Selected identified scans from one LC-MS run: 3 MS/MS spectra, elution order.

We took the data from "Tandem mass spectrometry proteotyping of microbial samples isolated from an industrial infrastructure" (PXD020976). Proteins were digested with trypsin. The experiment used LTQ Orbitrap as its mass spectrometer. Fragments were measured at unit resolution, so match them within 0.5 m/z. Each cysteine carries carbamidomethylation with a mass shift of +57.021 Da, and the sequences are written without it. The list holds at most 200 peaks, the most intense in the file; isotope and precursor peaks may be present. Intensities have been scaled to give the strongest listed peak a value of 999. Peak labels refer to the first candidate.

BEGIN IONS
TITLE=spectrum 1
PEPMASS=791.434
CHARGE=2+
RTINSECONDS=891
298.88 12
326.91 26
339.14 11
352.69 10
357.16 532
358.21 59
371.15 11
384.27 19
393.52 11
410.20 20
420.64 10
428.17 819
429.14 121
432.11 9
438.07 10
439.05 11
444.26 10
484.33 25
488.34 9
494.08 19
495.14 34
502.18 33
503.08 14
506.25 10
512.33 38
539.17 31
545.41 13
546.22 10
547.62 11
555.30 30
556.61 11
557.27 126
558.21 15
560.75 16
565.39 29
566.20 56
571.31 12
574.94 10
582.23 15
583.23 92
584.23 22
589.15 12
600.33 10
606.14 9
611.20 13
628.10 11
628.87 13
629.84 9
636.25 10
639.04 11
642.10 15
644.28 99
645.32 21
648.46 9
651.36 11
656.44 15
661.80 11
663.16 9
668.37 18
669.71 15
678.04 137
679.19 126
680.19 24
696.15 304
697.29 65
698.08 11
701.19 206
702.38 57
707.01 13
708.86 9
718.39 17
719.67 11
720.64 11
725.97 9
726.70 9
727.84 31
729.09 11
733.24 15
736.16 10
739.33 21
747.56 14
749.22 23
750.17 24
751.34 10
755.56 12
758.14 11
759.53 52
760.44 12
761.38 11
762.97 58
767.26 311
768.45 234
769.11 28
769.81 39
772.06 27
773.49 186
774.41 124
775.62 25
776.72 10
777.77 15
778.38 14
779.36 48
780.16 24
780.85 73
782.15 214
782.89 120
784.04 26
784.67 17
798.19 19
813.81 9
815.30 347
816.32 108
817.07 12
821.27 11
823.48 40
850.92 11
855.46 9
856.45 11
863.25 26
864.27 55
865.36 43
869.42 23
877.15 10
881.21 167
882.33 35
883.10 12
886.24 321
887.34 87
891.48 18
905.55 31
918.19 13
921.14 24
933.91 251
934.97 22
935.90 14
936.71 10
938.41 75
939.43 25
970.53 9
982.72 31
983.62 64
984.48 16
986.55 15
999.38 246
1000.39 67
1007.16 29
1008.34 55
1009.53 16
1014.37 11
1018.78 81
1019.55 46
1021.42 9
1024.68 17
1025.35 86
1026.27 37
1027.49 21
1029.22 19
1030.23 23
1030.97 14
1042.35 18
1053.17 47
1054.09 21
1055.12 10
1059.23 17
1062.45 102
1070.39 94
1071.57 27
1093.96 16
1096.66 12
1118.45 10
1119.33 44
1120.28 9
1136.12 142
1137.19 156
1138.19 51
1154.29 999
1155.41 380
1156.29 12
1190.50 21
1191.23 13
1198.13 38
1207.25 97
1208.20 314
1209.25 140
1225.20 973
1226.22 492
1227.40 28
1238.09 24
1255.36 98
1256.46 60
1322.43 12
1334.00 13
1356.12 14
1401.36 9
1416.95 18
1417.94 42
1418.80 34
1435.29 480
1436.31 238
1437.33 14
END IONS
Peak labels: y3 +PIK at 357.16, y4 +A at 428.17, y5 +E at 557.27, y6 +S at 644.28, y7 +G at 701.19, y8 +N at 815.30, y9 +A at 886.24, y10 +I at 999.38, y11 +A at 1070.39, y13 +GQ at 1255.36, b4 at 326.91, b7 +GQA at 583.23, b8 +I at 696.15, b9 +A at 767.26, b10 +N at 881.21, b11 +G at 938.41, b12 +S at 1025.35, b13 +E at 1154.29, b14 +A at 1225.20, y5-H2O at 539.17, b6-NH3 at 495.14, b7-NH3 at 566.20, b9-H2O at 749.22, b9-NH3 at 750.17, b10-H2O at 863.25, b10-NH3 at 864.27, b12-NH3 at 1008.34, b14-H2O at 1207.25, y14++ or b8-H2O at 678.04, precursor-H2O++ at 782.15, y3 isotope at 358.21, y4 isotope at 429.14, y5 isotope at 558.21, b7 isotope at 584.23, y6 isotope at 645.32, b8 isotope at 697.29, y7 isotope at 702.38, b9-NH3 isotope at 751.34, y8 isotope at 816.32, b10 isotope at 882.33, y9 isotope at 887.34, b11 isotope at 939.43, y10 isotope at 1000.39, b12-NH3 isotope at 1009.53, b12 isotope at 1026.27, y11 isotope at 1071.57, b13 isotope at 1155.41, b14 isotope at 1226.22, y13 isotope at 1256.46
Interpretation: GAVVGQAIANGSEAPIK, 0.99

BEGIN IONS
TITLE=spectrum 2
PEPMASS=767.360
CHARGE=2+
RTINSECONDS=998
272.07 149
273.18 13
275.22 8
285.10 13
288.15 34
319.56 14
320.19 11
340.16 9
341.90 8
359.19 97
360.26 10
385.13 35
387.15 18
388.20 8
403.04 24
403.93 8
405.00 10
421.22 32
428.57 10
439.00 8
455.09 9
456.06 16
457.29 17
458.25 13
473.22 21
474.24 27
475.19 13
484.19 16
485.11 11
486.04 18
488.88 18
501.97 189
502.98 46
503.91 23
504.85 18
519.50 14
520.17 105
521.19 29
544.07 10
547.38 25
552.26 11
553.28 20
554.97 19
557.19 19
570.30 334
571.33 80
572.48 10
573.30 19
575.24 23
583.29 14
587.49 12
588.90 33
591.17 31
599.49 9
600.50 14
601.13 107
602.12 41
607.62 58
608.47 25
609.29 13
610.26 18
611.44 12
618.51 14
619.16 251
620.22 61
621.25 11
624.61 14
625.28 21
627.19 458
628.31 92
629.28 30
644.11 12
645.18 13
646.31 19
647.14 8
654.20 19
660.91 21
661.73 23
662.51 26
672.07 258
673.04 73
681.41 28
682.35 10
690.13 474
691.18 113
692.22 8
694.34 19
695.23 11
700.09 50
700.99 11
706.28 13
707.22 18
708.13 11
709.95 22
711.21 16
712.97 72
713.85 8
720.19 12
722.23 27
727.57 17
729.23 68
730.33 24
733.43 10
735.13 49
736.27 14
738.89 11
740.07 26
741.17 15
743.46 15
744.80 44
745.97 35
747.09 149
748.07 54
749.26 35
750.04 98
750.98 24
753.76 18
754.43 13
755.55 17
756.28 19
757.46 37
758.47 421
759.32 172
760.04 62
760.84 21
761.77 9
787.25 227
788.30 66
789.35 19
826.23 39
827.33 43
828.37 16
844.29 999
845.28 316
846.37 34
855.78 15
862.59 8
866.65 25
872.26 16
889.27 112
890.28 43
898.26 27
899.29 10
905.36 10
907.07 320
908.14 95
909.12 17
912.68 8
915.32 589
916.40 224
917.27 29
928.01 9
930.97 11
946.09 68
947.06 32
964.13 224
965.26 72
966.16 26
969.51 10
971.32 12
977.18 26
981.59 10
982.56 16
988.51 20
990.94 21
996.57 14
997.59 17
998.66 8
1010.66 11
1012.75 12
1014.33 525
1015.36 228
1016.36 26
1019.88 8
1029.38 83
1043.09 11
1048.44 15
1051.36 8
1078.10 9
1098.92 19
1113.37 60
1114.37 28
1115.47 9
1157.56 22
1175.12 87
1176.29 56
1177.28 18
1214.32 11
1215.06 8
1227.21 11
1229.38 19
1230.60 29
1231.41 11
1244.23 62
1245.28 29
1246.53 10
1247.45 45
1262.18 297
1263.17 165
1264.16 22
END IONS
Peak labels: y2 +PR at 272.07, y3 +S at 359.19, y4 +N at 473.22, y5 +P at 570.30, y6 +G at 627.19, y7 +C at 787.25, y8 +G at 844.29, y9 +A at 915.32, y10 +V at 1014.33, y11 +V at 1113.37, b5 at 520.17, b6 +V at 619.16, b7 +A at 690.13, b8 +G at 747.09, b9 +C at 907.07, b10 +G at 964.13, b13 +PNS at 1262.18, y8-H2O at 826.23, y9-NH3 at 898.26, b4-H2O at 403.04, b5-H2O at 501.97, b6-H2O at 601.13, b8-H2O at 729.23, b9-H2O at 889.27, a6 at 591.17, b7-H2O or y13-H2O++ at 672.07, precursor-H2O++ at 758.47, y3 isotope at 360.26, b4-H2O isotope at 403.93, b5-H2O isotope at 502.98, b5 isotope at 521.19, y5 isotope at 571.33, b6-H2O isotope at 602.12, b6 isotope at 620.22, y6 isotope at 628.31, b7 isotope at 691.18, b8-H2O isotope at 730.33, b8 isotope at 748.07, y7 isotope at 788.30, y8 isotope at 845.28, b9-H2O isotope at 890.28, y9-NH3 isotope at 899.29, b9 isotope at 908.14, y9 isotope at 916.40, b10 isotope at 965.26, y10 isotope at 1015.36, y11 isotope at 1114.37, b13 isotope at 1263.17
Interpretation: DGFTVVAGCGPNSPR, 0.99

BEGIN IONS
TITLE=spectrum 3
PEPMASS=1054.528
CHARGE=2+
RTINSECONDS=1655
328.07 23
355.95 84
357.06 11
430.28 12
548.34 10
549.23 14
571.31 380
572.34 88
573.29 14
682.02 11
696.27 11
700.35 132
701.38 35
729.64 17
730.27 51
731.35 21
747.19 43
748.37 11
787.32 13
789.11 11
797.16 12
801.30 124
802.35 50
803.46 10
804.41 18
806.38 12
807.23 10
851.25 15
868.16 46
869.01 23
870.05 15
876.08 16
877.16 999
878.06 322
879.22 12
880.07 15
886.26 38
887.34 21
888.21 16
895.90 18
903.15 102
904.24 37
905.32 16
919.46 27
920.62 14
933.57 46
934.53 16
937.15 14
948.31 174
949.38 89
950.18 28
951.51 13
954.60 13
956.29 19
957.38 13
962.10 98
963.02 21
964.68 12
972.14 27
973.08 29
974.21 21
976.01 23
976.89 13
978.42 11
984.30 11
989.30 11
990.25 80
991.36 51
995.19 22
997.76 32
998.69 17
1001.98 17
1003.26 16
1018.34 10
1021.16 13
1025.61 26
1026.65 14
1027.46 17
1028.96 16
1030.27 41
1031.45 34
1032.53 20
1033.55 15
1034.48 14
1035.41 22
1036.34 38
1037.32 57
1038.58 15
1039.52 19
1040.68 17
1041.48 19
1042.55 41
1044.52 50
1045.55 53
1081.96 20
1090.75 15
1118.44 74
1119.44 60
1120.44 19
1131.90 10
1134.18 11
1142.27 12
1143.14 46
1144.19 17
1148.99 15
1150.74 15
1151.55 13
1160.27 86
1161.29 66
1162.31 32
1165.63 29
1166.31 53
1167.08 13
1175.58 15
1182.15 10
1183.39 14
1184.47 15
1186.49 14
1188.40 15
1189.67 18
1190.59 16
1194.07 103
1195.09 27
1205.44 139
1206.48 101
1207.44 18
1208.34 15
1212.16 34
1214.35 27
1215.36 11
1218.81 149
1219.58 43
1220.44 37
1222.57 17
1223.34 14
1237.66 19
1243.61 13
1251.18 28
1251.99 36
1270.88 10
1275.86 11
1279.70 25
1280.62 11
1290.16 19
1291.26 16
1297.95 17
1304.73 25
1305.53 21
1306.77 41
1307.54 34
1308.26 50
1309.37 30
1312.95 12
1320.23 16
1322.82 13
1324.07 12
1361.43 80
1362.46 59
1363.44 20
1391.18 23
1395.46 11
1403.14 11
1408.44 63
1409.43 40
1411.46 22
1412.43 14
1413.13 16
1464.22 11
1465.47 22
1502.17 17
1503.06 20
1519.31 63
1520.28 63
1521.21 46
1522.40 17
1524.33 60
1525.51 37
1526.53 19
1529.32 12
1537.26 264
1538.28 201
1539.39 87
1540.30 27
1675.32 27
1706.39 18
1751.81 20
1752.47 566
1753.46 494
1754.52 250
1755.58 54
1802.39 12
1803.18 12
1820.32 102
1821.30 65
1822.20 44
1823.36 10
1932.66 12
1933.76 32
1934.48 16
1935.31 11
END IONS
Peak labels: y5 at 571.31, y6 +E at 700.35, y7 +T at 801.30, y8 +F at 948.31, y10 +GL at 1118.44, y11 +S at 1205.44, y13 +GV at 1361.43, y16 +PMY at 1752.47, y16++ at 877.16, y18++ +GI at 962.10, b4 at 355.95, b7 +PMY at 747.19, b9 +GV at 903.15, b10 +S at 990.25, b12 +GL at 1160.27, b14 +FT at 1408.44, b15 +E at 1537.26, b19 at 1933.76, b7-NH3 at 730.27, b9-NH3 at 886.26, b10-H2O at 972.14, b11-NH3 at 1030.27, a4 at 328.07, b4 isotope at 357.06, y5 isotope at 572.34, y6 isotope at 701.38, b7-NH3 isotope at 731.35, b7 isotope at 748.37, y7 isotope at 802.35, b9-NH3 isotope at 887.34, b9 isotope at 904.24, y8 isotope at 949.38, b10 isotope at 991.36, b11-NH3 isotope at 1031.45, y10 isotope at 1119.44, b12 isotope at 1161.29, y11 isotope at 1206.48, y13 isotope at 1362.46, b14 isotope at 1409.43, b15 isotope at 1538.28, y16 isotope at 1753.46
Interpretation: NAGIPMYGVSGLFTEPADLR, 0.99